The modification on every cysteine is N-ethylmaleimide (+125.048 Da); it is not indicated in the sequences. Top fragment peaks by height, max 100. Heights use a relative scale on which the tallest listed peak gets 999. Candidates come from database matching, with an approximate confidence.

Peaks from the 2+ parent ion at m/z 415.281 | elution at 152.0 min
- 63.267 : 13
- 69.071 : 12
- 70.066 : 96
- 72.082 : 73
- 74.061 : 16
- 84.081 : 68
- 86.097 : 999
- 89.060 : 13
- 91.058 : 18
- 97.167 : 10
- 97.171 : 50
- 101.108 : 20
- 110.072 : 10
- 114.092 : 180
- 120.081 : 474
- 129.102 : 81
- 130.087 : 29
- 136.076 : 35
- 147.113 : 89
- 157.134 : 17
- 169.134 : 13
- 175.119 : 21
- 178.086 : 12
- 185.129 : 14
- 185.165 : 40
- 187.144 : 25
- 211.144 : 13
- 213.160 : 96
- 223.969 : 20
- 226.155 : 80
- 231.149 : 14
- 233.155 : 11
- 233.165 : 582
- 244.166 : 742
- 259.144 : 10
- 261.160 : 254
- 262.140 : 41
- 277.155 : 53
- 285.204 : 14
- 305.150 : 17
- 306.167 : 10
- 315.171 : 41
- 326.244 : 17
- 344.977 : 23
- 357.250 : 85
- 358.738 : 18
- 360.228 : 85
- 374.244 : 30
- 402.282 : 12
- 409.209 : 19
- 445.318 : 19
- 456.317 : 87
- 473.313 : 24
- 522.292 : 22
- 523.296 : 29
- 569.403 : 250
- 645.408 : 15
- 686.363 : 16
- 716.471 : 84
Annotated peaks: 70.066 -> imm P; 72.082 -> imm V; 84.081 -> imm K-NH3; 86.097 -> imm L/I; 101.108 -> imm K; 120.081 -> imm F; 129.102 -> y1-H2O; 130.087 -> y1-NH3; 147.113 -> y1; 185.165 -> internal-IV-CO; 211.144 -> internal-IP; 213.160 -> internal-IV; 226.155 -> y2-H2O; 233.165 -> a2; 244.166 -> y2; 261.160 -> b2; 285.204 -> y5²⁺; 326.244 -> internal-IVI; 357.250 -> y3; 358.738 -> y6²⁺; 360.228 -> internal-FIV; 374.244 -> b3; 445.318 -> a4; 456.317 -> y4; 473.313 -> b4; 569.403 -> y5; 716.471 -> y6
Call: LFIVIPK, probability 0.99
Chemical formula: C43H72N8O8
Monoisotopic mass: 828.5473 Da
Source protein: RE70333p (cg1316, Q9VZE4)
Position in protein: 125-131
Protein's organism: Drosophila melanogaster
Order taken from the database: none

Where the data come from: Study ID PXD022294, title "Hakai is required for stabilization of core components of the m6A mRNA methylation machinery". organism=Drosophila melanogaster. Recorded for this sample: strain: S2R+; material: cells; genotype: control knockdown (lacZ dsRNA). The protease used was trypsin. Fragmentation by HCD; spectra measured on Q Exactive Plus.